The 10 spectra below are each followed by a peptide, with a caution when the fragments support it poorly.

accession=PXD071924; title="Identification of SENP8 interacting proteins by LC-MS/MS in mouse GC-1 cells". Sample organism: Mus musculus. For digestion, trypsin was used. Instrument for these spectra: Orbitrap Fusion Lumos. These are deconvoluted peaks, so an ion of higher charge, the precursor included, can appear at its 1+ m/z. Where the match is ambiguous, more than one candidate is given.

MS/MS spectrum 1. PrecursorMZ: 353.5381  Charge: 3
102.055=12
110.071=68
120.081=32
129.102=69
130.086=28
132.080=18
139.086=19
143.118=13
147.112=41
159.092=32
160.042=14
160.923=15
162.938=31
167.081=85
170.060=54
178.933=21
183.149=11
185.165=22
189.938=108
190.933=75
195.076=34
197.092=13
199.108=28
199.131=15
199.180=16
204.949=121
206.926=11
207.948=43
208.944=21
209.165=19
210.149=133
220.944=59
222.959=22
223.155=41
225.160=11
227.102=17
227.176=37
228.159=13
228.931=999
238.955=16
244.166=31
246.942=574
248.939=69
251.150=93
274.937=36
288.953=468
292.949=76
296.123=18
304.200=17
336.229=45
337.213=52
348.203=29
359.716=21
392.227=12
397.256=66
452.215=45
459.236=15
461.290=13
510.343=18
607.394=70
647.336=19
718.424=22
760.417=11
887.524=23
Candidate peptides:
1) GVSPE(-18.01)PIHLK - 35%
2) none of these - 65%
Fragment assignments:
  147.112 y1
  397.256 y3
  199.131 y3^2
  510.343 y4
  607.394 y5
  304.200 y5^2
  718.424 y6
  359.716 y6^2
  452.215 b5
  130.086 y1-NH3
  139.086 b2-H2O
  129.102 a2
  110.071 imm H

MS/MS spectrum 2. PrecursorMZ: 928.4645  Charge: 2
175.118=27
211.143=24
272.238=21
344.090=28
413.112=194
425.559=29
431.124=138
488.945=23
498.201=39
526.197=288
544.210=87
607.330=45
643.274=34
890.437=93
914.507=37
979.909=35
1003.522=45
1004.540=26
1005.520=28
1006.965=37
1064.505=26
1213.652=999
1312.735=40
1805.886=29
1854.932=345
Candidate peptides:
1) C(+39.99)AESLVPLLSNVNVSDR - 40%
2) none of these - 60%
Fragment assignments:
  175.118 y1
  890.437 y8
  1003.522 y9
  1213.652 y11
  607.330 y11^2
  1312.735 y12
  344.090 b3
  431.124 b4
  544.210 b5
  643.274 b6
  413.112 b4-H2O
  526.197 b5-H2O
  211.143 internal PL

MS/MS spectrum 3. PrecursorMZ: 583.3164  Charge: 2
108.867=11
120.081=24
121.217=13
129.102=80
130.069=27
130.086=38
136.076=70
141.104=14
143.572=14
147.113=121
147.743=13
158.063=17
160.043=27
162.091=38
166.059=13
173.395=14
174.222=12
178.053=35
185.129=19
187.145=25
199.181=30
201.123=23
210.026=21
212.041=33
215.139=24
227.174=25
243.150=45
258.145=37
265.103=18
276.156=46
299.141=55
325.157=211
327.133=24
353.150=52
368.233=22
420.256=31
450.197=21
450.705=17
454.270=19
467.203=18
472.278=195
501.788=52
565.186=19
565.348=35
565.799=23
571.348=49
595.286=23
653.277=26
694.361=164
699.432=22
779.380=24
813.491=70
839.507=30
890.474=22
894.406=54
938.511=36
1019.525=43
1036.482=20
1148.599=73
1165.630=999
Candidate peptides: unidentified

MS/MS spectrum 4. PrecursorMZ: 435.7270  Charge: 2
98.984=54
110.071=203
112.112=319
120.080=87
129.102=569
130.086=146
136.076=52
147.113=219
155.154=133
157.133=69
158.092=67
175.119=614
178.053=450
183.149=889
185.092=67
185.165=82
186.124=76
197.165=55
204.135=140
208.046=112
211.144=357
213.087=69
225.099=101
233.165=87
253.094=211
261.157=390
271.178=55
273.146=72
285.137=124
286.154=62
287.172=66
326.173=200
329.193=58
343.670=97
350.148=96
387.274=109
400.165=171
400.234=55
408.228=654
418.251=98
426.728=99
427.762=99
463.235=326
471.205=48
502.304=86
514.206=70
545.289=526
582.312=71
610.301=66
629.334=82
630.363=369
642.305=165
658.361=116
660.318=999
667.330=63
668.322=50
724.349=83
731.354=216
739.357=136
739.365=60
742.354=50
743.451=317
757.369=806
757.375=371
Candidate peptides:
1) (+26.02)-LADHFGGK - 60%
2) none of these - 40%
Fragment assignments:
  147.113 y1
  204.135 y2
  261.157 y3
  408.228 y4
  545.289 y5
  273.146 y5^2
  660.318 y6
  731.354 y7
  211.144 b2
  326.173 b3
  463.235 b4
  610.301 b5
  667.330 b6
  724.349 b7
  129.102 y1-H2O
  130.086 y1-NH3
  186.124 y2-H2O
  642.305 y6-H2O
  112.112 a1
  183.149 a2
  426.728 p-H2O^2
  225.099 internal DH-CO
  253.094 internal DH
  285.137 internal HF
  400.165 internal DHF
  471.205 internal ADHF
  110.071 imm H
  120.080 imm F

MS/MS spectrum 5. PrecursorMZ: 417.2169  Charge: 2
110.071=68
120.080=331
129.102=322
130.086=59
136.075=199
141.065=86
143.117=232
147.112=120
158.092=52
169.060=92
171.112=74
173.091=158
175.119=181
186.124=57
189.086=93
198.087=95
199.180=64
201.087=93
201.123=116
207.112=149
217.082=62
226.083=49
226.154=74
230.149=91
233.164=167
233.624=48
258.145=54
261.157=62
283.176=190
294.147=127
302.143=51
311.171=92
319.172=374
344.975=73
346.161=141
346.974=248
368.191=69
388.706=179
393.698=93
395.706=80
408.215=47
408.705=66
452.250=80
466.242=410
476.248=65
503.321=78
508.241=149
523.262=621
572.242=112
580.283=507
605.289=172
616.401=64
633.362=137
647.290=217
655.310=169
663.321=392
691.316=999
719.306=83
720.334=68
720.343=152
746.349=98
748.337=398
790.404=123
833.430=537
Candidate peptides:
1) GLT(-18.01)GGFGSR - 90%
Fragment assignments:
  175.119 y1
  319.172 y3
  466.242 y4
  233.624 y4^2
  523.262 y5
  580.283 y6
  663.321 y7
  388.706 y8^2
  171.112 b2
  311.171 b4
  368.191 b5
  158.092 y1-NH3
  302.143 y3-NH3
  143.117 a2
  226.154 a3
  283.176 a4
  408.215 p-H2O^2
  408.705 p-NH3^2
  833.430 p
  198.087 internal T(-18.01)GG
  120.080 imm F

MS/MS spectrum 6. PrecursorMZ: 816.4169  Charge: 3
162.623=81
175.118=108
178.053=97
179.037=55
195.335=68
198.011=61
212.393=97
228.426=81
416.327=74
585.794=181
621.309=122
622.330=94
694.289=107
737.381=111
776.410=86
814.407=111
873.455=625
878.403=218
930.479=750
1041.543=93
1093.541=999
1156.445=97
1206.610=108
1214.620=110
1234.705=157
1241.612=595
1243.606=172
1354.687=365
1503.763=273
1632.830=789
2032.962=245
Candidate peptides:
1) VFLRPSPEDEAIYGPNTK(+27.99)MVR - 40%
2) none of these - 60%
Fragment assignments:
  175.118 y1
  776.410 y6
  873.455 y7
  930.479 y8
  1093.541 y9
  1206.610 y10
  1041.543 b9
  585.794 b10^2
  1241.612 b11
  621.309 b11^2
  1354.687 b12

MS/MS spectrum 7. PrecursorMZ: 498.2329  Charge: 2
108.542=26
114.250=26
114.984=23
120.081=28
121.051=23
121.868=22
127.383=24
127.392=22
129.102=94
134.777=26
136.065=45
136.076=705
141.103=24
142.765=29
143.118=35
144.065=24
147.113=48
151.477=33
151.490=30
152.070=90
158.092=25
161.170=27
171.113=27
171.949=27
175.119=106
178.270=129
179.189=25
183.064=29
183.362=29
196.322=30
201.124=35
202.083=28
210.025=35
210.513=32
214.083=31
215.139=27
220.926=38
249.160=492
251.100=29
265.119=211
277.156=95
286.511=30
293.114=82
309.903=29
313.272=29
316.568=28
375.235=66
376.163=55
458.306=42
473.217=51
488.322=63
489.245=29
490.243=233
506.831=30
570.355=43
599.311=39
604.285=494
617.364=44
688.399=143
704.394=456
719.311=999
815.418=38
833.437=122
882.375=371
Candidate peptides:
1) LYDNPW(+31.99)R - 90%
Fragment assignments:
  175.119 y1
  490.243 y3
  604.285 y4
  719.311 y5
  882.375 y6
  277.156 b2
  158.092 y1-NH3
  376.163 y2-NH3
  473.217 y3-NH3
  249.160 a2
  136.076 imm Y

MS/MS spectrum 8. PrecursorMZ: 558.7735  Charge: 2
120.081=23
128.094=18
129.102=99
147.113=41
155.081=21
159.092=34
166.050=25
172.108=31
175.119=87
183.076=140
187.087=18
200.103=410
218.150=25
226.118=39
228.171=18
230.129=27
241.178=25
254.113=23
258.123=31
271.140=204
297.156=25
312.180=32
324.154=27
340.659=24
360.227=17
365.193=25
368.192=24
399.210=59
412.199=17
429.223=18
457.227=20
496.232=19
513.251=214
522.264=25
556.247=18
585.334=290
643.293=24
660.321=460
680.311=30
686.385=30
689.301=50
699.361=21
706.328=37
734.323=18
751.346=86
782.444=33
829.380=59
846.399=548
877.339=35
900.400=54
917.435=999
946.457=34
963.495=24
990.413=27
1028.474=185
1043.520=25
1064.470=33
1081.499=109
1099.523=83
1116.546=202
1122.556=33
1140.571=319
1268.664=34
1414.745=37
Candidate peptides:
1) AQAWFNSHR - 90%
Fragment assignments:
  175.119 y1
  312.180 y2
  399.210 y3
  513.251 y4
  660.321 y5
  846.399 y6
  917.435 y7
  200.103 b2
  271.140 b3
  643.293 y5-NH3
  829.380 y6-NH3
  1028.474 y8-NH3
  183.076 b2-NH3
  254.113 b3-NH3
  172.108 a2
  230.129 internal AW-CO
  258.123 internal AW
  120.081 imm F
  159.092 imm W

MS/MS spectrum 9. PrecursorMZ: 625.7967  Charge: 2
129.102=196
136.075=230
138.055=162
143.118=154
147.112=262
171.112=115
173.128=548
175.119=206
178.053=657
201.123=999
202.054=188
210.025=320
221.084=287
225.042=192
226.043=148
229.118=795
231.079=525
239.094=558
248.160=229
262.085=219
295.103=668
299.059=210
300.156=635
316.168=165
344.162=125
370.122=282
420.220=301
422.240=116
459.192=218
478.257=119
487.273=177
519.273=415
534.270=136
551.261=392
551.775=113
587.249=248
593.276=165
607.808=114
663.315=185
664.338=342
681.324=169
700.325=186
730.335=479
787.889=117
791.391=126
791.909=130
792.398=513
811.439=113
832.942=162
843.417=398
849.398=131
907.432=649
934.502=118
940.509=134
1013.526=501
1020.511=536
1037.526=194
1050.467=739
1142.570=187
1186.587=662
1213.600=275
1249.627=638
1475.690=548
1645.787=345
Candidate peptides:
1) (+27.99)-AMLDQLMGTSR - 85%
2) none of these - 15%
Fragment assignments:
  175.119 y1
  420.220 y4
  551.261 y5
  664.338 y6
  792.398 y7
  907.432 y8
  1020.511 y9
  231.079 b2
  344.162 b3
  459.192 b4
  587.249 b5
  700.325 b6
  316.168 a3

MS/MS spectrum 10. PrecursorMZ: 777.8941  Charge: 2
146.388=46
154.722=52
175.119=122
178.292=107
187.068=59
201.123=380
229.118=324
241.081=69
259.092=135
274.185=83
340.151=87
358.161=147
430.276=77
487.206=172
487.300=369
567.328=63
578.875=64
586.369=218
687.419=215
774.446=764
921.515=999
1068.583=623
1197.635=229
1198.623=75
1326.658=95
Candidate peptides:
1) DLEEFFSTVGK(+27.99)VR - 90%
Fragment assignments:
  175.119 y1
  274.185 y2
  430.276 y3
  487.300 y4
  586.369 y5
  687.419 y6
  774.446 y7
  921.515 y8
  1068.583 y9
  1197.635 y10
  1326.658 y11
  229.118 b2
  358.161 b3
  487.206 b4
  340.151 b3-H2O
  201.123 a2
  241.081 internal EE-H2O
  259.092 internal EE